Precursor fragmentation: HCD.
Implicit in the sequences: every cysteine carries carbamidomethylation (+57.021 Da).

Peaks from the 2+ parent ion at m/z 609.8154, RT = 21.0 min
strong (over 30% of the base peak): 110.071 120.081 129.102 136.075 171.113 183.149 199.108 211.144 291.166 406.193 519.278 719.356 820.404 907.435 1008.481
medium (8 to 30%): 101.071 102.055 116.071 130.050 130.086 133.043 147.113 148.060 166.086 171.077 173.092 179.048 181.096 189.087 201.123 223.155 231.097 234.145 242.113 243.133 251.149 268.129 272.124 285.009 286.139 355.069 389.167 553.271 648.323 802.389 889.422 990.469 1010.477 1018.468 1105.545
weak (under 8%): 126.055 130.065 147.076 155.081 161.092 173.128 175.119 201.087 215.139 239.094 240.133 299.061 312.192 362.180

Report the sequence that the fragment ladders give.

A neutral mass of 1217.616 Da follows from the precursor at m/z 609.8154 with charge 2+.

y series read C-terminus first; origin at water plus a proton (19.018):
y1 147.113: +128.095 = K
y2 234.145: +87.032 = S
y3 291.166: +57.021 = G
y4 406.193: +115.027 = D
y5 519.278: +113.085 = L/I
y6 648.323: +129.045 = E
y7 719.356: +71.033 = A
y8 820.404: +101.048 = T
y9 907.435: +87.031 = S
y10 1008.481: +101.046 = T
y11 1105.545: +97.064 = P
From the final y ion to the full peptide (MH+): 113.08 = L/I

b ladder (N-terminus first), start = proton (1.007):
b2 211.144: +210.137 = possibly L/I + P (order not shown)
b3 312.192: +101.048 = T

Peptide matched to the spectrum: LPTSTAELDGSK, computed mass 1217.614 Da. Note that the steps do not separate L from I.

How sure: very high, 99%
Peak identities: 147.113: y1+; 234.145: y2+; 291.166: y3+; 406.193: y4+; 519.278: y5+; 648.323: y6+; 719.356: y7+; 820.404: y8+; 907.435: y9+; 1008.481: y10+; 1105.545: y11+; 553.271: y11++; 211.144: b2+; 312.192: b3+; 129.102: y1-H2O+; 130.086: y1-NH3+; 389.167: y4-NH3+; 802.389: y8-H2O+; 889.422: y9-H2O+; 990.469: y10-H2O+; 183.149: a2+; 155.081: int. TA-H2O; 161.092: int. TS-CO; 171.077: int. TS-H2O; 171.113: int. PT-CO; 173.092: int. TA; 181.096: int. PT-H2O; 189.087: int. TS; 199.108: int. PT; 201.087: int. AE; 215.139: int. EL-CO; 243.133: int. EL; 268.129: int. PTS-H2O; 286.139: int. PTS; 102.055: immonium E